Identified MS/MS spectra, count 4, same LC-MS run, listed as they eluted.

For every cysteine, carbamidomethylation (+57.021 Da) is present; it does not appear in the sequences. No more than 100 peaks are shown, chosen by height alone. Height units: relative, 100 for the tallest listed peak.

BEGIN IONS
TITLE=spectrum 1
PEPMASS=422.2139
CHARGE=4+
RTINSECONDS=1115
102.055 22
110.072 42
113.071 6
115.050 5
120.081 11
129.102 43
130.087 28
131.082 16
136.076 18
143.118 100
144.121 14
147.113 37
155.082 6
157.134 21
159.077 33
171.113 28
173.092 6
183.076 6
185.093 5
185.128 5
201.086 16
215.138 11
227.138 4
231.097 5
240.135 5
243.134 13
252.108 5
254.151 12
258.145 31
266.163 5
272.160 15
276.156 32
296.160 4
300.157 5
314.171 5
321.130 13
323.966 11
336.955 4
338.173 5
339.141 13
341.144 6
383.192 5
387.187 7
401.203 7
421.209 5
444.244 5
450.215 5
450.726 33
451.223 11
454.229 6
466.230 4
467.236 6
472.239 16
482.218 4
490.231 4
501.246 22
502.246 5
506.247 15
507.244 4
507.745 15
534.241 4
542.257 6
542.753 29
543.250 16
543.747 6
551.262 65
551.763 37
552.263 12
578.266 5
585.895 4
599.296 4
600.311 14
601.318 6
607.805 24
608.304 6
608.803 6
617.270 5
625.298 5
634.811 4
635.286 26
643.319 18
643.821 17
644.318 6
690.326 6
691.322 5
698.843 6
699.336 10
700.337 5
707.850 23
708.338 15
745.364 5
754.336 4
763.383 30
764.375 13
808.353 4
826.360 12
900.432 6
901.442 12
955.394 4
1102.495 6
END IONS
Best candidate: TGLEAISNHKETEEK
Match confidence: 0.99
Other contenders: -
Assignments: imm E at 102.055; imm H at 110.072; y1-H2O at 129.102; y1-NH3 at 130.087; a2 at 131.082; int(GL-CO) at 143.118; int(GL-CO) iso1 at 144.121; y1 at 147.113; int(AI-CO) at 157.134; b2 at 159.077; int(GL) at 171.113; int(EA-CO) at 173.092; int(EA-H2O) at 183.076; int(AI) at 185.128; int(EA) at 201.086; int(LE-CO) at 215.138; int(ET) at 231.097; int(LE) at 243.134; int(NH) at 252.108; b3-H2O at 254.151; y2-H2O at 258.145; int(HK) at 266.163; b3 at 272.160; y2 at 276.156; int(LEA-H2O) at 296.160; int(GLE) at 300.157; int(LEA) at 314.171; int(SNH-H2O) at 321.130; int(SNH) at 339.141; b4-H2O at 383.192; y3-H2O at 387.187; b4 at 401.203; a5 at 444.244; y7^2 at 450.726; y7^2 iso1 at 451.223; b5-H2O at 454.229; int(SNHK) at 467.236; b5 at 472.239; y4 at 506.247; y8^2 at 507.745; y9-H2O^2 at 542.257; y9-NH3^2 at 542.753; y9-NH3^2 iso1 at 543.250; y9-NH3^2 iso2 at 543.747; y9^2 at 551.262; y9^2 iso1 at 551.763; y9^2 iso2 at 552.263; y10-NH3^2 at 599.296; y10^2 at 607.805; y10^2 iso1 at 608.304; y10^2 iso2 at 608.803; y5-H2O at 617.270; y11-NH3^2 at 634.811; y5 at 635.286; y11^2 at 643.319; y11^2 iso1 at 643.821; y11^2 iso2 at 644.318; y12-H2O^2 at 698.843; y12-NH3^2 at 699.336; y12^2 at 707.850; y6-H2O at 745.364; y6 at 763.383; y13^2 at 764.375; y7 at 900.432

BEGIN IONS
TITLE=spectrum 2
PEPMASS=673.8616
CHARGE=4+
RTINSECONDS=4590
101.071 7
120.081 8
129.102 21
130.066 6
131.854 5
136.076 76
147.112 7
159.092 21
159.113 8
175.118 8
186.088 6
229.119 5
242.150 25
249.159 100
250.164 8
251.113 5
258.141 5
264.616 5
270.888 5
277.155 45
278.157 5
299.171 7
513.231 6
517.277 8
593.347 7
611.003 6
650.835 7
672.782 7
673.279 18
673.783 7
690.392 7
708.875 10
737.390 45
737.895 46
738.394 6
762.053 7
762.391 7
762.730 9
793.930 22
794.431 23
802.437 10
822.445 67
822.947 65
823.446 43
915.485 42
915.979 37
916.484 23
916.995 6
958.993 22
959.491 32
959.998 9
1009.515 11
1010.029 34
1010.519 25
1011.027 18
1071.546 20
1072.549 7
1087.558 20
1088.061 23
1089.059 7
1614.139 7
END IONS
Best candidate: YILQGVTSWGLGCARPNKPGVYVR at M+1
Match confidence: 0.90
Other contenders: -
Assignments: imm Q at 101.071; imm Y at 136.076; imm W at 159.092; y1 at 175.118; int(QG) at 186.088; int(LQ) at 242.150; a2 at 249.159; a2 iso1 at 250.164; b2 at 277.155; b2 iso1 at 278.157; int(LQG) at 299.171; y5 at 593.347; y6 at 690.392; y12^2 at 708.875; y13^2 at 737.390; y13^2 iso1 at 737.895; y13^2 iso2 at 738.394; y14^2 at 793.930; y14^2 iso1 at 794.431; y15^2 at 822.445; y15^2 iso1 at 822.947; y15^2 iso2 at 823.446; y16^2 at 915.485; y16^2 iso1 at 915.979; y16^2 iso2 at 916.484; y17^2 at 958.993; y17^2 iso1 at 959.491; y17^2 iso2 at 959.998; y18^2 at 1009.515; y20^2 at 1087.558; y20^2 iso1 at 1088.061

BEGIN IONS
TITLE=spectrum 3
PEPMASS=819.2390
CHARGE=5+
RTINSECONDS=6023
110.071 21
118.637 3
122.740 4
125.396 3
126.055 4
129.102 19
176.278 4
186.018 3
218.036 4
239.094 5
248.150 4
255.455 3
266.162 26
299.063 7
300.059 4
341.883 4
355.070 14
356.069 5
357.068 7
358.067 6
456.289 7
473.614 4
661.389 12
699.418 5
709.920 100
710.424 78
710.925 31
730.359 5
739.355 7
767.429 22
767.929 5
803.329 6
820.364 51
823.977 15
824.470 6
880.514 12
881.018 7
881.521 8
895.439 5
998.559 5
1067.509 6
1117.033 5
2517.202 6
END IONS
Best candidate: HKPWLEPTYHGIVTENDNTVLLDPPLIALDKDAPLR at M+1
Match confidence: 0.90
Other contenders: -
Assignments: imm H at 110.071; b2-H2O at 248.150; b2 at 266.162; y4 at 456.289; y13^3 at 473.614; y12^2 at 661.389; y6 at 699.418; y13^2 at 709.920; y13^2 iso1 at 710.424; y13^2 iso2 at 710.925; y14^2 at 767.429; y14^2 iso1 at 767.929; y15^2 at 823.977; y16^2 at 880.514; y16^2 iso1 at 881.018; y16^2 iso2 at 881.521; y9 at 998.559; b19^2 at 1117.033

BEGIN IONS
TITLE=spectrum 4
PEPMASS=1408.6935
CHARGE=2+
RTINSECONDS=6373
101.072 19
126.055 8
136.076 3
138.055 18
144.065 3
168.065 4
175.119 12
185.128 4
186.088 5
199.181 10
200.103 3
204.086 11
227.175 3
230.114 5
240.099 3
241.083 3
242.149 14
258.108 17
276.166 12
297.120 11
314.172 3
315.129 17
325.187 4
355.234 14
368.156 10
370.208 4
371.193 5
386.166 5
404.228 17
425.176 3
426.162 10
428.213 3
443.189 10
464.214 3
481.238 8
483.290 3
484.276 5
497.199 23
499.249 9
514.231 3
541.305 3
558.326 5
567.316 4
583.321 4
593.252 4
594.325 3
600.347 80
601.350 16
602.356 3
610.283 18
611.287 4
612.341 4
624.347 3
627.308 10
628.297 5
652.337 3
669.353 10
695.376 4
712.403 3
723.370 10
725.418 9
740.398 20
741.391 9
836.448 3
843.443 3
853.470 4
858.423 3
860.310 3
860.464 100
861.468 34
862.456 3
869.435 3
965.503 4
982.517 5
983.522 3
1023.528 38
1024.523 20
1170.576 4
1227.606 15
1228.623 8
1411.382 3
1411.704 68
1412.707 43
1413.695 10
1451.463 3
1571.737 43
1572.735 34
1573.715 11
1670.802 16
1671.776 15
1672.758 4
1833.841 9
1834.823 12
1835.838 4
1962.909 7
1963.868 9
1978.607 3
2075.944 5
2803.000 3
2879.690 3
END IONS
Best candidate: LLQEGQALEYVCPSGFYPYPVQTR at M+1
Match confidence: 0.90
Other contenders: -
Assignments: imm Q at 101.072; imm Y at 136.076; y1 at 175.119; int(AL) at 185.128; int(GQ) at 186.088; a2 at 199.181; int(QA) at 200.103; b2 at 227.175; int(QT) at 230.114; int(QE-H2O) at 240.099; int(LQ) at 242.149; int(QE) at 258.108; y2 at 276.166; int(QEG-H2O) at 297.120; int(ALE) at 314.172; int(QEG) at 315.129; int(PVQ) at 325.187; b3 at 355.234; int(GQAL) at 370.208; int(LQE) at 371.193; int(EGQA) at 386.166; y3 at 404.228; int(LQEG) at 428.213; int(QEGQ) at 443.189; b4 at 484.276; b5 at 541.305; y5-NH3 at 583.321; y5 at 600.347; y5 iso1 at 601.350; y5 iso2 at 602.356; b6-NH3 at 652.337; b6 at 669.353; a7 at 712.403; b7-NH3 at 723.370; b7 at 740.398; b8-NH3 at 836.448; y7-NH3 at 843.443; b8 at 853.470; y7 at 860.464; y7 iso1 at 861.468; b9-NH3 at 965.503; b9 at 982.517; b9 iso1 at 983.522; y8 at 1023.528; y8 iso1 at 1024.523; y9 at 1170.576; y10 at 1227.606; y12 at 1411.704; y12 iso1 at 1412.707; y13 at 1571.737; y13 iso1 at 1572.735; y14 at 1670.802; y15 at 1833.841; y16 at 1962.909

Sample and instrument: Source species: Homo sapiens. CSF proteins reduced (DTT), alkylated (iodoacetamide), trypsin digested; nanoUPLC C18 HSS T3 column, 120 min gradient; Q Exactive DDA Top12; Progenesis label-free quantification, Mascot search. Experimental condition: material: cerebrospinal fluid; method: label-free nanoLC-MS/MS, Q Exactive DDA Top12. Fragmentation | HCD.